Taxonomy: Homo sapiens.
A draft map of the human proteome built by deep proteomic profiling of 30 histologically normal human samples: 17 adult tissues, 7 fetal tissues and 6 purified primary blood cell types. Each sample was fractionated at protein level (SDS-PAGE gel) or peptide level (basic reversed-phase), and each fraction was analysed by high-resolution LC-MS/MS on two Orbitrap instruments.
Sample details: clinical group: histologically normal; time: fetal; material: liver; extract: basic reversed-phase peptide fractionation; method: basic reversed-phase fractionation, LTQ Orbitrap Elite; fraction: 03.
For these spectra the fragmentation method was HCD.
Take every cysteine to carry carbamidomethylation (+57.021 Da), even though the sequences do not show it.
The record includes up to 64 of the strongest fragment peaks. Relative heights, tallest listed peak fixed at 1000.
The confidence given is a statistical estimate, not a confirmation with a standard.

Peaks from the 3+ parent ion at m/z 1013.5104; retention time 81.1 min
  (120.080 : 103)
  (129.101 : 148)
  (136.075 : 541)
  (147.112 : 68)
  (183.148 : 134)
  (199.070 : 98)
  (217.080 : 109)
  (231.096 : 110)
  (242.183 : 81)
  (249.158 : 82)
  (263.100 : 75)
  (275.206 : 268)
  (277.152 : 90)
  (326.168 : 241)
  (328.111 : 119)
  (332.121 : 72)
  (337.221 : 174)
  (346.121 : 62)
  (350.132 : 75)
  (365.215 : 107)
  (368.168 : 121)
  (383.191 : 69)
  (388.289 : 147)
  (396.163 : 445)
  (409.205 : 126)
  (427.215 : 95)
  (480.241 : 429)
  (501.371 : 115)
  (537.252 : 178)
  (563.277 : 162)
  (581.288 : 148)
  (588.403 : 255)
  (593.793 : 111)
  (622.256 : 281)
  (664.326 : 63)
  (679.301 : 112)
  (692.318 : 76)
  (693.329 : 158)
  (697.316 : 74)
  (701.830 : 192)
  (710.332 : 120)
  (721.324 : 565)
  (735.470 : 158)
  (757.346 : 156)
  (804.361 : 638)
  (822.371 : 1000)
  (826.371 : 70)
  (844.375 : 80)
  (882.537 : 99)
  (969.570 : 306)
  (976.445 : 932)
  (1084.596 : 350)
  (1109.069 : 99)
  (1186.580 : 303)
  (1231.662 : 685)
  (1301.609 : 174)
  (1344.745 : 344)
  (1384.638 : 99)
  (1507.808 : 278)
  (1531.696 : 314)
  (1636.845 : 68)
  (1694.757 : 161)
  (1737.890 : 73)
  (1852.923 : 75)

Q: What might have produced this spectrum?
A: (-17.03)-QFHPEVTPGPIDTEYLFDSFFSLIKK, probability 99%

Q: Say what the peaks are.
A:
120.080 → immonium F
129.101 → y1-H2O
136.075 → immonium Y
147.112 → y1
199.070 → internal DT-H2O
217.080 → internal DT
231.096 → internal TE
242.183 → internal IK
249.158 → internal YL-CO
263.100 → internal FD
275.206 → y2
277.152 → internal YL
326.168 → internal PEV
328.111 → internal DTE-H2O
332.121 → internal FDS-H2O
346.121 → internal DTE
350.132 → internal FDS
365.215 → internal PGPI
368.168 → a3
383.191 → internal GPID
388.289 → y3
396.163 → b3
427.215 → internal PEVT
480.241 → internal PGPID
501.371 → y4
537.252 → b10 2+
581.288 → internal PEVTPG
588.403 → y5
593.793 → b11 2+
622.256 → b5
693.329 → a6
701.830 → b13 2+
721.324 → b6
735.470 → y6
757.346 → b14-H2O 2+
804.361 → b7-H2O
822.371 → b7
882.537 → y7
969.570 → y8
976.445 → b9
1084.596 → y9
1109.069 → y19 2+
1186.580 → b11
1231.662 → y10
1301.609 → b12
1344.745 → y11
1384.638 → b13-H2O
1507.808 → y12
1531.696 → b14
1636.845 → y13
1694.757 → b15
1737.890 → y14
1852.923 → y15

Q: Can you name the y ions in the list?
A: y1, y2, y3, y4, y5, y6, y7, y8, y9, y10, y11, y12, y13, y14, y15 and y19.

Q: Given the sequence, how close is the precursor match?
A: Calculated m/z: 1013.5111; error: -0.6 ppm.

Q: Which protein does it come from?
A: Carbamoyl-phosphate synthase [ammonia], mitochondrial (CPS1, P31327), residues 375 to 400.